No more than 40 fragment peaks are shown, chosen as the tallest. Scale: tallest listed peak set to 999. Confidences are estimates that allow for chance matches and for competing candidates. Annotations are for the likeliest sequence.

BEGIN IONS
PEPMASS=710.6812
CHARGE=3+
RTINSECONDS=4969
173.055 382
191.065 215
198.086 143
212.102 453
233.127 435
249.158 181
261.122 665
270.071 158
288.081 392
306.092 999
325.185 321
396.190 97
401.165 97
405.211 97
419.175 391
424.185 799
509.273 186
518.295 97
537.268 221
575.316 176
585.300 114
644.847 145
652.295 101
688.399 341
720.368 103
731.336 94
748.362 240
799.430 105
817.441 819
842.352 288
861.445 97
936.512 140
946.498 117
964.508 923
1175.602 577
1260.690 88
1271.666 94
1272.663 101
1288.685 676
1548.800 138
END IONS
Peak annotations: y2 (191.065) | y3 (306.092) | y4 (419.175) | y7 (842.352) | b3 (405.211) | b4 (518.295) | b5 (575.316) | b6 (688.399) | b7 (817.441) | b8 (964.508) | b10 (1175.602) | b11 (1288.685) | b11²⁺ (644.847) | b13 (1548.800) | y2-H2O (173.055) | y3-H2O (288.081) | y4-H2O (401.165) | b7-H2O (799.430) | b8-H2O (946.498) | b11-NH3 (1271.666) | a8 (936.512) | a11 (1260.690) | internal-PN (212.102) | internal-PY-CO (233.127) | internal-PY (261.122) | internal-PNL (325.185) | internal-PYY (424.185) | internal-LPYY (537.268) | internal-PNLPY (585.300) | internal-PYYID (652.295) | internal-PNLPYY (748.362) | b11-NH3 iso1 (1272.663)
Peptide: KFELGLEFPNLPYYIDGD, 99%
PTMs: none
Precursor mass error: -6.5 ppm
Intensity explained: 91%
Bond coverage: 12 of 17
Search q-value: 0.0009
Organism: Schistosoma japonicum
Specificity: one end was not made by the enzyme
Order taken from the database: K1-E3, P9-N10, P12-Y13, G17-D18

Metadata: Biological source: Mus musculus. Recorded for this sample: material: neutrophils; treatment: fMLP; bait GST-Rac1-G15A; extract: GST-Rac1-G15A pull-down, high-pH reversed-phase fractions. Enzymatic digestion was performed using trypsin. Spectra were recorded on Orbitrap Fusion Lumos using HCD fragmentation.